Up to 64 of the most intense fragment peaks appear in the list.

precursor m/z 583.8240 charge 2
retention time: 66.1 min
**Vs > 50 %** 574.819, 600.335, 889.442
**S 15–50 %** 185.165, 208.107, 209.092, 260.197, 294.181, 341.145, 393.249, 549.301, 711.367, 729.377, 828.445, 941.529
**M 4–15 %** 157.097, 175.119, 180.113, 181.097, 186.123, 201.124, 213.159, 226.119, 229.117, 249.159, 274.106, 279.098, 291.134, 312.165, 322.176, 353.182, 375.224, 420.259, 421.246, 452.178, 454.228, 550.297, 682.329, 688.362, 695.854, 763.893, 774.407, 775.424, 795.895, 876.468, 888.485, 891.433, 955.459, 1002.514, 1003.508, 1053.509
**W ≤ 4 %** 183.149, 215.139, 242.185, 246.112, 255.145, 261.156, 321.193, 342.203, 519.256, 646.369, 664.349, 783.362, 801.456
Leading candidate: QPIVEPQDLK
Estimated confidence: confident
PTMs: none
Molecular formula: C52H87N13O17
Calculated mass: 1165.6343 Da
Precursor error: -0.7 ppm
Share of listed intensity explained: 71%
Backbone bonds with an ion: 6 of 9
Order not fixed by the main ion series: Q1-P2, P6-Q7, L9-K10
Interpreted peaks:
600.335  y5+
574.819  prec-H2O++
889.442  b8-H2O+
260.197  y2+
729.377  y6+
828.445  y7+
941.529  y8+
711.367  y6-H2O+
208.107  b2-H2O+
185.165  int(IV-CO)
341.145  int(PQD)
209.092  b2-NH3+
549.301  b5-H2O+
421.246  b4-NH3+
1003.508  b9-NH3+
454.228  int(VEPQ)
229.117  int(VE)
375.224  y3+
201.124  int(VE-CO)
322.176  b3-NH3+
213.159  int(IV)
226.119  b2+
774.407  b7-H2O+
420.259  b4-H2O+
242.185  y2-H2O+
342.203  int(IVE)
321.193  b3-H2O+

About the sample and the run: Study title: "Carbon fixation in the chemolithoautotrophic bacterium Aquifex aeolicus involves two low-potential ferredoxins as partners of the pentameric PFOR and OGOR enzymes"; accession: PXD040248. Sample source (organism): Aquifex aeolicus. Proteolysis: trypsin. Instrument used: Q Exactive. Fragmentation used: HCD.